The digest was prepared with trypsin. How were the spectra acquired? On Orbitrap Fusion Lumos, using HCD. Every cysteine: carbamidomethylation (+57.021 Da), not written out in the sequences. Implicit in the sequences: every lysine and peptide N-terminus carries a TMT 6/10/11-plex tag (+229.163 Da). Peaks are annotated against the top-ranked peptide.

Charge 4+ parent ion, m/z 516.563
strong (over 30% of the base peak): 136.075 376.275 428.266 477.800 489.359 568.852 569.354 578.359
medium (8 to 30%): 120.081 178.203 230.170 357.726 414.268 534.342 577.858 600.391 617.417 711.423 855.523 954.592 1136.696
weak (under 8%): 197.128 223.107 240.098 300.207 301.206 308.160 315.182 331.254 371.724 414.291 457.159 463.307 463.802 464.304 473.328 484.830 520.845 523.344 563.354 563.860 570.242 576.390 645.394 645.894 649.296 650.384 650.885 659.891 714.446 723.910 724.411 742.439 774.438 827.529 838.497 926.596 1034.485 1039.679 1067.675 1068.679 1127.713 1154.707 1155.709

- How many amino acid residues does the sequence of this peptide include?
  It contains 13 residues.

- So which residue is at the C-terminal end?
  Lysine, written K.

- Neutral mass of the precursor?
  The neutral mass is 2062.223 Da, from (m/z − 1.00728) × 4.

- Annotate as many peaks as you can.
  y1 376.275, immonium Y 136.075, y2 489.359, b6^2 477.800, b8-H2O^2 M+1 569.354, b5^2 428.266, b8-H2O^2 568.852, b7^2 534.342, b8^2 577.858, y3-NH3 600.391, cleaved tag 230.170, b6 954.592, b5 855.523, y3 617.417, b8-H2O 1136.696, a6 926.596, b8 M+1 1155.709, b8 1154.707, b4^2 371.724, b4 742.439, b9-H2O^2 650.384, a4 714.446, b10^2 723.910, a5 827.529, b7 M+1 1068.679, a7 1039.679, b7 1067.675, b5-NH3 838.497, b3^2 315.182

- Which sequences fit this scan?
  {"RENILVLSYEQLK": "99%"}